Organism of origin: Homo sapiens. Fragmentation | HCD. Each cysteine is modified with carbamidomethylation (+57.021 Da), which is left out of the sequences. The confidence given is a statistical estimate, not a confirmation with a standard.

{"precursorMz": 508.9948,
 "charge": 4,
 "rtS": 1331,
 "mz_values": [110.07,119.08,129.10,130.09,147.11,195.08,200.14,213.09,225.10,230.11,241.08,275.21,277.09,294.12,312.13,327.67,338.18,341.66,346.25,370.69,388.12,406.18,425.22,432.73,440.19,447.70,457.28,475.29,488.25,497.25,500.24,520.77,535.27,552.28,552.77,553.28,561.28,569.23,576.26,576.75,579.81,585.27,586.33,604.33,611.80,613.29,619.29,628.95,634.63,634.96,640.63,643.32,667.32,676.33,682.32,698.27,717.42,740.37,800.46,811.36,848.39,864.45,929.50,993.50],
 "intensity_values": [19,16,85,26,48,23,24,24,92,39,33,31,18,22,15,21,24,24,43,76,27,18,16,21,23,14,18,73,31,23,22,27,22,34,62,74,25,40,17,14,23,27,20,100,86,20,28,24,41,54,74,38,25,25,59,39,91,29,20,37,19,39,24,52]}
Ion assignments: 147.11 = y1; 275.21 = y2; 346.25 = y3; 475.29 = y4; 604.33 = y5; 717.42 = y6; 864.45 = y7; 432.73 = y7²⁺; 993.50 = y8; 497.25 = y8²⁺; 561.28 = y9²⁺; 611.80 = y10²⁺; 676.33 = y11²⁺; 848.39 = y14²⁺; 640.63 = y16³⁺; 338.18 = b3; 425.22 = b4; 553.28 = b5; 682.32 = b6; 341.66 = b6²⁺; 811.36 = b7; 406.18 = b7²⁺; 129.10 = y1-H2O; 130.09 = y1-NH3; 457.28 = y4-H2O; 800.46 = y7-CH4SO; 929.50 = y8-CH4SO; 488.25 = y8-H2O²⁺; 552.28 = y9-H2O²⁺; 552.77 = y9-NH3²⁺; 579.81 = y10-CH4SO²⁺; 667.32 = y11-H2O²⁺; 535.27 = b5-H2O; 447.70 = b8-H2O²⁺; 576.26 = b10-H2O²⁺; 576.75 = b10-NH3²⁺; 200.14 = AK internal; 225.10 = SH internal; 230.11 = TQ internal; 277.09 = EM[Oxidation] internal; 294.12 = SHS-H2O internal; 312.13 = SHS internal; 440.19 = SHSQ internal; 110.07 = immonium H
ID: ISHSQEETQEM[Oxidation]LEEAKK
Estimated confidence: 99%
Other contenders: none
Modified residues: oxidation on M11; Precursor mass error: +4.0 ppm; Matched intensity: 73%; Source protein: Prefoldin subunit 4 (PFDN4, Q9NQP4); Protein positions: 76-92; Protein's organism: Homo sapiens; Observed mass: 2031.950 Da; Order taken from the database: S2-H3